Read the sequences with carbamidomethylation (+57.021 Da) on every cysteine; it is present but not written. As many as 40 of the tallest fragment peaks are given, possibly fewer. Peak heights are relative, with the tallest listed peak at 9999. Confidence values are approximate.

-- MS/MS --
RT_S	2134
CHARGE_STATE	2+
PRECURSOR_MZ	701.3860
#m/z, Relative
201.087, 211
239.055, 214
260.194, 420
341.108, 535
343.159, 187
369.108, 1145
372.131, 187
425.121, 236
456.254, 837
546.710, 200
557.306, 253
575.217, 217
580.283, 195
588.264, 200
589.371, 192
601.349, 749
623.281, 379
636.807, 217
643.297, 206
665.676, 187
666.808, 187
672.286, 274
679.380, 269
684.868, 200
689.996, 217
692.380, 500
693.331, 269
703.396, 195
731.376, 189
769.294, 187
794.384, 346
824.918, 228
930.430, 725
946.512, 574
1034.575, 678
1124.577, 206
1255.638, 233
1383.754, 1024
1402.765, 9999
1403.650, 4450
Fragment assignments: 456.254 b4; 601.349 y12++; 946.512 y10; 692.380 precursor-H2O++; 260.194 y2; 201.087 b2; 1124.577 b12-H2O
Putative peptide: AEVRPVSSGTGTLK
Reliability: 50%
Also possible: nothing close

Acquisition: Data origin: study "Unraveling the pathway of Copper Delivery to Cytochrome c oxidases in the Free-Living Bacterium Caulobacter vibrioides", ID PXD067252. This one is from Caulobacter vibrioides NA1000. Proteins were digested with trypsin. What were the spectra measured on? timsTOF Pro.